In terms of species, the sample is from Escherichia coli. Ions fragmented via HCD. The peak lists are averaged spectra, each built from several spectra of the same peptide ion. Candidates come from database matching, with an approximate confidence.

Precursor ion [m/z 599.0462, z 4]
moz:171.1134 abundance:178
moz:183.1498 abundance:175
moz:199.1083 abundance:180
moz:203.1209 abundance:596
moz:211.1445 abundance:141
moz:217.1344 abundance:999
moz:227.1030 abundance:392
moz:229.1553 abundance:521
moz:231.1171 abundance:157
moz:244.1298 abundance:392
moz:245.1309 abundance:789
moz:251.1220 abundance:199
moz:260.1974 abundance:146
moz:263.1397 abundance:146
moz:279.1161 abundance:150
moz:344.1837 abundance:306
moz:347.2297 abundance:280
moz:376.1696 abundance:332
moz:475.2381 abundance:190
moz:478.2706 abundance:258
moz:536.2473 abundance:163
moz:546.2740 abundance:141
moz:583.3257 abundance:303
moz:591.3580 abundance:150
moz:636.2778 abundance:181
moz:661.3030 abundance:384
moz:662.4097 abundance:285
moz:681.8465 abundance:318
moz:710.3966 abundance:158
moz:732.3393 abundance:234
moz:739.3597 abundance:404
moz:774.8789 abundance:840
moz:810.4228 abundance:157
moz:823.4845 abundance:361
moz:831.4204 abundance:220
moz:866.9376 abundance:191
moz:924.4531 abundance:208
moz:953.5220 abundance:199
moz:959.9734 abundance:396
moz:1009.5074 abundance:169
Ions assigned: 260.1974 -> y2; 347.2297 -> y3; 478.2706 -> y4; 591.3580 -> y5; 681.8465 -> y11 2+; 739.3597 -> y12 2+; 774.8789 -> y13 2+; 831.4204 -> y14 2+; 866.9376 -> y15 2+; 924.4531 -> y16 2+; 959.9734 -> y17 2+; 1009.5074 -> y18 2+; 245.1309 -> b2; 376.1696 -> b3; 475.2381 -> b4; 546.2740 -> b5; 661.3030 -> b6; 732.3393 -> b7; 710.3966 -> y6-H2O; 217.1344 -> a2; 171.1134 -> internal VA; 203.1209 -> internal MV-CO; 231.1171 -> internal MV; 251.1220 -> internal FM-CO; 279.1161 -> internal FM
Proposed peptide: PFMVADALADFSRDEHLMSLK
Probability: 0.99
Bonds covered: 13 of 20; Protein: Enterobactin synthase component B (entB, P0ADI4); Protein's organism: Escherichia coli; Order not shown by the fragments: P1-F2, F11-H16, L20-K21